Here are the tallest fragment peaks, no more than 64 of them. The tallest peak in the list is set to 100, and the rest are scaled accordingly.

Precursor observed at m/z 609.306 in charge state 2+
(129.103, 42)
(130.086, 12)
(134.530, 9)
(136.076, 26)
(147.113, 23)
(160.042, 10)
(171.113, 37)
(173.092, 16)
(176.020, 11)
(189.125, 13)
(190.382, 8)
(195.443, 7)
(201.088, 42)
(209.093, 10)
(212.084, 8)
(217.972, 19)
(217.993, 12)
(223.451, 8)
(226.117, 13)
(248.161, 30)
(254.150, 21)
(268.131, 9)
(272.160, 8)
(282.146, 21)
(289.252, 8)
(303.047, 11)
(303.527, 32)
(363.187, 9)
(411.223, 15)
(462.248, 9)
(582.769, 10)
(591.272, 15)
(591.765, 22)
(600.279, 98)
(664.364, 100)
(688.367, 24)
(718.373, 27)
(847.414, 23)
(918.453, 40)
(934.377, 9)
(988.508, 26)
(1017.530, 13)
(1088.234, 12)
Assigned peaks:
ion	m/z
y1-H2O	129.103
y1-NH3	130.086
y1	147.113
a2	173.092
b2	201.088
y2	248.161
a3	272.160
b3-H2O	282.146
y3	363.187
y7	718.373
y8	847.414
y9	918.453
y10	1017.530
Potential peptides: {"EAVAEGQAVDTK": 0.99}
Calculated monoisotopic mass: 1216.5935 Da
Share of listed intensity explained: 33%
Backbone bonds with an ion: 7 of 11
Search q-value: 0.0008
Residues the ladder does not order: E1-A2, G6-V9

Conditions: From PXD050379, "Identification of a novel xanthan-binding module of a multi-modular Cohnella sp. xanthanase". Sampled organism(s): Cohnella sp. The sample: strain: 56 VKM B-36720; genome: JAZDQE000000000; material: culture supernatant (secretome); extract: in-gel tryptic digest. For digestion, trypsin was used. Acquisition: HCD on Q Exactive HF.